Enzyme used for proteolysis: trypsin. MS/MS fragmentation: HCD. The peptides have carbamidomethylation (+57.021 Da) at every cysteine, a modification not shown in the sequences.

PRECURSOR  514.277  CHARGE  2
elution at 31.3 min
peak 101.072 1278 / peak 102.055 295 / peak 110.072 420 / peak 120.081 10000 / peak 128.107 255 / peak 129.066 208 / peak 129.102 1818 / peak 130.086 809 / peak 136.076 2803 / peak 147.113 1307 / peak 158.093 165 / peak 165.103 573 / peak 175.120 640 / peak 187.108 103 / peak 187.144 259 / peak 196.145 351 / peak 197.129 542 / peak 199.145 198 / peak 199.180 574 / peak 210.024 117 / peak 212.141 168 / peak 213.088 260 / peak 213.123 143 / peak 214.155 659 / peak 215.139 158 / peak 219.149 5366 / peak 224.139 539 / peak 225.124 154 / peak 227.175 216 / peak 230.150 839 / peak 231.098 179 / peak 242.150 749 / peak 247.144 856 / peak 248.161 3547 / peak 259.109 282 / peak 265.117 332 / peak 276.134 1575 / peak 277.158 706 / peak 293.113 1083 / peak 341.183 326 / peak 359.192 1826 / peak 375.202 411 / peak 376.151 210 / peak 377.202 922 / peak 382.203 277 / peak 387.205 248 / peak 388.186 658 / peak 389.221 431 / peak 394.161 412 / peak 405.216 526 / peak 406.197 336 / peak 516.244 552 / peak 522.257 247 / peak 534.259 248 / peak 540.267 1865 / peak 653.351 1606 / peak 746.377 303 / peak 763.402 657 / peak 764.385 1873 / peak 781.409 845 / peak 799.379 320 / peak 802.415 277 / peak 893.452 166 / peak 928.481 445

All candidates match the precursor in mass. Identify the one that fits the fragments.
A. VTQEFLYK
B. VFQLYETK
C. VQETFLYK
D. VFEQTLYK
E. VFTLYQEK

Candidate B.

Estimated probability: 99%
Identified fragments:
  101.07 immonium Q
  102.06 immonium E
  120.08 immonium F
  129.10 y1-H2O
  130.09 y1-NH3
  136.08 immonium Y
  147.11 y1
  213.09 int. ET-H2O
  214.16 int. QL-CO
  219.15 a2
  230.15 y2-H2O
  231.10 int. ET
  242.15 int. QL
  247.14 b2
  248.16 y2
  265.12 int. YE-CO
  276.13 int. FQ
  293.11 int. YE
  359.19 y3-H2O
  375.20 b3
  376.15 int. YET-H2O
  377.20 y3
  382.20 y6-H2O^2
  388.19 int. LYE-H2O
  389.22 int. FQL
  394.16 int. YET
  405.22 int. QLY
  406.20 int. LYE
  522.26 y4-H2O
  534.26 int. QLYE
  540.27 y4
  653.35 y5
  763.40 y6-H2O
  764.39 y6-NH3
  781.41 y6
  928.48 y7